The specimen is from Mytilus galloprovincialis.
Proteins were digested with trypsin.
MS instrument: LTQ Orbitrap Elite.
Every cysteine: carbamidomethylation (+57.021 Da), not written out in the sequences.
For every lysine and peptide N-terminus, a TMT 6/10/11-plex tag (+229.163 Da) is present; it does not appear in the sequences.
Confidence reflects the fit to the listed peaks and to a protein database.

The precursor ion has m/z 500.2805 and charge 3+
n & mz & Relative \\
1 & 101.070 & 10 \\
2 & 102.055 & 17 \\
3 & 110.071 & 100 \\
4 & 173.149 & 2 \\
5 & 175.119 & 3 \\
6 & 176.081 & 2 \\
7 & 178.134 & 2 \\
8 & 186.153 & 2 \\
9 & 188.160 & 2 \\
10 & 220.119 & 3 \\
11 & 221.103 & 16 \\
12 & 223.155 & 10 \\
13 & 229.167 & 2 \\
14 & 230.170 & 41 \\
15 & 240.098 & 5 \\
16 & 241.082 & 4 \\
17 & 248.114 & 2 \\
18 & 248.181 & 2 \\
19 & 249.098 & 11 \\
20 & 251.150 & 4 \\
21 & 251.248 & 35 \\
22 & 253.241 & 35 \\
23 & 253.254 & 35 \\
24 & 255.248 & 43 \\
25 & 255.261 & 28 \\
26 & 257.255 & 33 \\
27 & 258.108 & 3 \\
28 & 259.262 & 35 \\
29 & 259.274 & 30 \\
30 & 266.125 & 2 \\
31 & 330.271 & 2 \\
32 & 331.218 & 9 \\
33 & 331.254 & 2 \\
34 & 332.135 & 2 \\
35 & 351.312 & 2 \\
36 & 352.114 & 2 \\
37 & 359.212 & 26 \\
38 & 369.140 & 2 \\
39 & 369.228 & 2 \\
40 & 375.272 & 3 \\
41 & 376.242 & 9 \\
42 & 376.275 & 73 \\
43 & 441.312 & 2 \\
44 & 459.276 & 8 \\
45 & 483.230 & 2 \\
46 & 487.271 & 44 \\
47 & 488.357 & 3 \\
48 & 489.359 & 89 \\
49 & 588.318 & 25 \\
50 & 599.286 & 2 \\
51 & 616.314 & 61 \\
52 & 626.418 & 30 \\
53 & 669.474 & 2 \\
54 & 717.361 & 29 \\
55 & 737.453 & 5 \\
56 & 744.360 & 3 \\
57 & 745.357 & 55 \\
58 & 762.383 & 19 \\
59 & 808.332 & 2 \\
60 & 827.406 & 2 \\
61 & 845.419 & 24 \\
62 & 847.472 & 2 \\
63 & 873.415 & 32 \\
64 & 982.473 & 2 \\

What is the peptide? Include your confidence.
EQEEQHLK
Estimated confidence: 0.99

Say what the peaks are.
immonium H (110.071); y2 (489.359); y1 (376.275); b3 (616.314); b4 (745.357); b2 (487.271); intact tag (230.170); b5 (873.415); y3 (626.418); a4 (717.361); b1 (359.212); a3 (588.318); a5 (845.419); immonium E (102.055); internal HL-CO (223.155); immonium Q (101.070); a1 (331.218); a2 (459.276); y4-NH3 (737.453); internal QE-H2O (240.098); internal HL (251.150); internal QE (258.108); y4-NH3 2+ (369.228); internal QH (266.125); b3-NH3 (599.286)